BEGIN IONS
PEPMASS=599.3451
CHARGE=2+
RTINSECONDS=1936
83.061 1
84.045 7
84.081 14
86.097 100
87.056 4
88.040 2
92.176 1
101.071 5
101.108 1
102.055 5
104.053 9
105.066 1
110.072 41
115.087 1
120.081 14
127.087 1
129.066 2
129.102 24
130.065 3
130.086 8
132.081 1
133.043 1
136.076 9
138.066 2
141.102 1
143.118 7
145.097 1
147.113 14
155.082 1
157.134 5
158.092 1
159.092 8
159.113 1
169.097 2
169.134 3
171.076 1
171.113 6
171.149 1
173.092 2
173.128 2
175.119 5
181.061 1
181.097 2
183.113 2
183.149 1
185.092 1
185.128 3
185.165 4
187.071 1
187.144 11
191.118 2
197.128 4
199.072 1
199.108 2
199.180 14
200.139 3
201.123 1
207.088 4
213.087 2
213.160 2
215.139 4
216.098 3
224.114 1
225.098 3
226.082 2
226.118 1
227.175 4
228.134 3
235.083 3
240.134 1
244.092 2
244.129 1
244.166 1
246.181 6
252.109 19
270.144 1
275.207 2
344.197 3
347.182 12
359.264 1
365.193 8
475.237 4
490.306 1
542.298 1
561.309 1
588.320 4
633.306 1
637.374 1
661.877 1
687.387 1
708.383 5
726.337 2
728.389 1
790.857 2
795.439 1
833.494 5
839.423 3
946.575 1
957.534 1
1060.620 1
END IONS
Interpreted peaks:
m/z 84.081: imm K-NH3
m/z 86.097: imm L/I
m/z 87.056: imm N
m/z 101.108: imm K
m/z 104.053: imm M
m/z 110.072: imm H
m/z 120.081: imm F
m/z 129.102: y1-H2O
m/z 130.086: y1-NH3
m/z 147.113: y1
m/z 169.134: int PV-CO
m/z 185.165: int IV-CO
m/z 197.128: int PV
m/z 200.139: int NI-CO
m/z 213.160: int IV
m/z 224.114: a2
m/z 228.134: int NI
m/z 235.083: b2-NH3
m/z 246.181: y2
m/z 252.109: b2
m/z 344.197: int PVF
m/z 347.182: b3-H2O
m/z 359.264: y3
m/z 365.193: b3
m/z 475.237: int PVFM
m/z 490.306: y4
m/z 561.309: b5
m/z 588.320: int PVFMI
m/z 637.374: y5
m/z 687.387: int PVFMIV
m/z 708.383: b6
m/z 833.494: y7
m/z 839.423: b7
m/z 946.575: y8
m/z 1060.620: y9
Hits: {"HNIPVFMIVK": "high, 99%"}
Precursor mass error: +1.4 ppm
Intensity explained: 66%
Cleavages seen: 8 of 9
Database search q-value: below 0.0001
From protein: FAD:protein FMN transferase (VSAL_I0955, B6EIC9)
Observed mass: 1196.676 Da
Residues whose order the peaks leave open: P4-V5

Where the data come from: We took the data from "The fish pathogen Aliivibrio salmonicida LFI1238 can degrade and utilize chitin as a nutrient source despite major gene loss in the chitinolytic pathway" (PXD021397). The sample was obtained from Aliivibrio salmonicida LFI1238. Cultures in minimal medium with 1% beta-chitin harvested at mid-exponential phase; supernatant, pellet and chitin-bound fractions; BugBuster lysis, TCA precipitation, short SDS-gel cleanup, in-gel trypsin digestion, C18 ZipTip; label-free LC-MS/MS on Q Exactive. Recorded for this sample: strain: LFI1238; medium: minimal medium with 1% beta-chitin as sole carbon source; time: mid-exponential phase. Protease: trypsin. MS/MS on Q Exactive, fragmentation by HCD.